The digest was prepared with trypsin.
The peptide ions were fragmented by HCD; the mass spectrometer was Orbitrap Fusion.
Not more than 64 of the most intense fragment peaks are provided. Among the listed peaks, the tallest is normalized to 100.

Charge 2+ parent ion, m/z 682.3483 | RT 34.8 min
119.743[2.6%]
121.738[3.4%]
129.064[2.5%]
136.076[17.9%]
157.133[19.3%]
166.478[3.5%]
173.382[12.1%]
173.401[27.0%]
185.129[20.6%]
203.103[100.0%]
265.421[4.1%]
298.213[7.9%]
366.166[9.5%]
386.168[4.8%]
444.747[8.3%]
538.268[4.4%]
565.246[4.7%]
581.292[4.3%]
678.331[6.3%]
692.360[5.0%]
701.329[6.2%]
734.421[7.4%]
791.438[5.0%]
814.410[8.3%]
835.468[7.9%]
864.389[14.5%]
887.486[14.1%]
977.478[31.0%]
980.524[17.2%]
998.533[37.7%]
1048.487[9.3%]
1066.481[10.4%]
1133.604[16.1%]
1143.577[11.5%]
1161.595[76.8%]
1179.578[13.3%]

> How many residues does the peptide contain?
12 residues.

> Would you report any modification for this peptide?
None.

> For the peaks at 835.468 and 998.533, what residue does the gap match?
The spacing of 163.065 matches tyrosine (Y), whose residue mass is 163.063.

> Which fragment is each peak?
y2 +PS (203.103), y3 +Y (366.166), y9 (1066.481), y10 +L (1179.578), b2 +AL (185.129), b3 +L (298.213), b7 (734.421), b8 +T (835.468), b9 +Y (998.533), b10 +Y (1161.595), b9-H2O (980.524), b10-H2O (1143.577), a2 (157.133), a10 (1133.604), imm. Y (136.076)

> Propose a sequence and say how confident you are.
{"ALLADIHTYYPS": "99%"}

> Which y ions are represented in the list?
y2, y3, y9 and y10.

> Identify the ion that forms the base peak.
m/z 203.103 corresponds to y2, i.e. the last 2 residues (PS), charge 1+.